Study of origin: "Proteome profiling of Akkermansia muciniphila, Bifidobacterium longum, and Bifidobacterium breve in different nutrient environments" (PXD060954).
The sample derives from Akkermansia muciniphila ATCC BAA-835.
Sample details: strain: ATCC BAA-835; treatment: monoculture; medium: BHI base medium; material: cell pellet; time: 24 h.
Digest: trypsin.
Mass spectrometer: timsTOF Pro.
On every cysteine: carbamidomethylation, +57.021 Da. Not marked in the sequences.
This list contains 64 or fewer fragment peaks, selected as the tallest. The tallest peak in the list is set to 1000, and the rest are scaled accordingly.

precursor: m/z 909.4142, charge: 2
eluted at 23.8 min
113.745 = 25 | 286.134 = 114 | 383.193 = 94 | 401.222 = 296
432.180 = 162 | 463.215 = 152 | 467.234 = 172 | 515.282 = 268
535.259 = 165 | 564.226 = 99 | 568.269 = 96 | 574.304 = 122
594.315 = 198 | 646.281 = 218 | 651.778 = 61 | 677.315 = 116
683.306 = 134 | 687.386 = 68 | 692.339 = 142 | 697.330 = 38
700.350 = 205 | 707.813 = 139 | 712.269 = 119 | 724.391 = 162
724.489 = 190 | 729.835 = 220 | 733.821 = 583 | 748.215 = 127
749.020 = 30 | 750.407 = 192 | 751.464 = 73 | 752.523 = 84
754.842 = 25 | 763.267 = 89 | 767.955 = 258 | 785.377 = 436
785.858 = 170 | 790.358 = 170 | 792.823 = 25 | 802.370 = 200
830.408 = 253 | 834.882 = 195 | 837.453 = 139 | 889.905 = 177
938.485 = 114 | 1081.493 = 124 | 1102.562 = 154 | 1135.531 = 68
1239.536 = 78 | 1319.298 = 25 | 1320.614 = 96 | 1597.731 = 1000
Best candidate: DKTGIGADYDVDSFLAM
P(correct): 60%
Could also be: none of these (confidence 40%)
Precursor neutral mass: 1816.814 Da
What each peak is: [(463.215, "int(DSFL)"), (515.282, "b5"), (568.269, "y5"), (683.306, "y6"), (733.821, "b14-18^2"), (790.358, "b15-18^2"), (834.882, "b16^2"), (1135.531, "b11"), (1597.731, "b15")]